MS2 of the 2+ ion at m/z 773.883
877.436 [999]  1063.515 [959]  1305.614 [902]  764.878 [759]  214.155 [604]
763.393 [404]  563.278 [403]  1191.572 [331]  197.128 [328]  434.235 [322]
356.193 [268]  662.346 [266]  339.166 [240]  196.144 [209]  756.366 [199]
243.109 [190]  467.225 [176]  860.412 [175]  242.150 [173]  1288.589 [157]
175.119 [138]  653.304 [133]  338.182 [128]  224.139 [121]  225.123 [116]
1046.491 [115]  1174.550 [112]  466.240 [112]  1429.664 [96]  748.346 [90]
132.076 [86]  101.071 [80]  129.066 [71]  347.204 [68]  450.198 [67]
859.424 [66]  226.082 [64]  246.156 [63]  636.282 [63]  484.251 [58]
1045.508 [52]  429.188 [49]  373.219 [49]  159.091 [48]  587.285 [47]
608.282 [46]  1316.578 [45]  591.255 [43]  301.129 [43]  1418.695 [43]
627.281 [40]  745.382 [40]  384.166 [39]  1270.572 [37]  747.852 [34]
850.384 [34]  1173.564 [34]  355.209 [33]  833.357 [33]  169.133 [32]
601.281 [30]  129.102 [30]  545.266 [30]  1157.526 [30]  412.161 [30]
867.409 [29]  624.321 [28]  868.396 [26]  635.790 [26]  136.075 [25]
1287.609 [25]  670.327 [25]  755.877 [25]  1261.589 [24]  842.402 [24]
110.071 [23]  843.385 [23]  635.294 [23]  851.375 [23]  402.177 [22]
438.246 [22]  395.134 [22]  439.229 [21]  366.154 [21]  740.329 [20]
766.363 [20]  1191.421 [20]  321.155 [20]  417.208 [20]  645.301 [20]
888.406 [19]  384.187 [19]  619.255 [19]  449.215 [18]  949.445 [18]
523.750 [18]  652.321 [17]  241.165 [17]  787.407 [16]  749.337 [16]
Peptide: QINQWNTVESTAR
Confidence: near certain
Other candidates: -
Monoisotopic mass: 1545.7536 Da | Matched intensity: 78% | Cleavages seen: 12 of 12 | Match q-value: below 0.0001 | Measured neutral mass: 1545.751 Da | Order not fixed by the main ion series: none
Peak assignments:
101.071 a1+
159.091 imm. W
175.119 y1+
214.155 a2+
224.139 b2-H2O+
225.123 b2-NH3+
242.150 b2+
243.109 NQ internal
246.156 y2+
301.129 WN internal
338.182 b3-H2O+
339.166 b3-NH3+
347.204 y3+
356.193 b3+
384.166 WNT-H2O internal
402.177 WNT internal
417.208 y4-NH3+
429.188 NQW internal
434.235 y4+
466.240 b4-H2O+
467.225 b4-NH3+
484.251 b4+
523.750 y9-NH3++
545.266 y5-H2O+
563.278 y5+
587.285 y10-H2O++
652.321 b5-H2O+
662.346 y6+
670.327 b5+
745.382 y7-H2O+
763.393 y7+
764.878 precursor-H2O++
766.363 b6-H2O+
859.424 y8-H2O+
860.412 y8-NH3+
867.409 b7-H2O+
868.396 b7-NH3+
877.436 y8+
1045.508 y9-H2O+
1046.491 y9-NH3+
1063.515 y9+
1173.564 y10-H2O+
1174.550 y10-NH3+
1191.572 y10+
1287.609 y11-H2O+
1288.589 y11-NH3+
1305.614 y11+
1418.695 y12+

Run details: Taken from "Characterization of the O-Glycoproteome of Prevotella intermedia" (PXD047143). This one is from Prevotella intermedia ATCC 25611 = DSM 20706. The sample: strain: ATCC 25611. The peptides come from proteins digested with trypsin. Instrument for these spectra: Orbitrap Fusion Lumos.